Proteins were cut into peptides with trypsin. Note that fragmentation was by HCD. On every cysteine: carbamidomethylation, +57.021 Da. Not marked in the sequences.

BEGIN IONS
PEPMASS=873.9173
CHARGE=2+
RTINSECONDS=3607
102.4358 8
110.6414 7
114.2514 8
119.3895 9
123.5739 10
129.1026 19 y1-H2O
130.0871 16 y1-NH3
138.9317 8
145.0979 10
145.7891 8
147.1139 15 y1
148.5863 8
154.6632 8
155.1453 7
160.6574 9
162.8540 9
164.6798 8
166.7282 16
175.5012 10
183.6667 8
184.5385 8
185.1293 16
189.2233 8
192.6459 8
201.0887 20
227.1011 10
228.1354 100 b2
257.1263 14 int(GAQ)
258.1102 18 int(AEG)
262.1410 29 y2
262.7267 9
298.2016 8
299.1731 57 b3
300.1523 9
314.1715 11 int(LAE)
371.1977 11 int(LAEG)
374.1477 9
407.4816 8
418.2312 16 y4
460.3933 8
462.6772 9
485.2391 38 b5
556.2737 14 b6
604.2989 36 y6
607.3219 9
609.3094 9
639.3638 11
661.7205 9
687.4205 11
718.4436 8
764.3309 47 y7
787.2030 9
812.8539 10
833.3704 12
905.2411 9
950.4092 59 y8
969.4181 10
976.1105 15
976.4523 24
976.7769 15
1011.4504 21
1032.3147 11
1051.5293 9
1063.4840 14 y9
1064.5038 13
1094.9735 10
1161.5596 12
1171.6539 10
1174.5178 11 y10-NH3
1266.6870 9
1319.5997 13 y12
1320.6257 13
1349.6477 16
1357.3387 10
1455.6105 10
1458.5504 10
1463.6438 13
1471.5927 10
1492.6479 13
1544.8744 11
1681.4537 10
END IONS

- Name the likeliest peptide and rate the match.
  {"(+43.01)-ALAEGAQIWCGEGVDK": "confident, 99%"}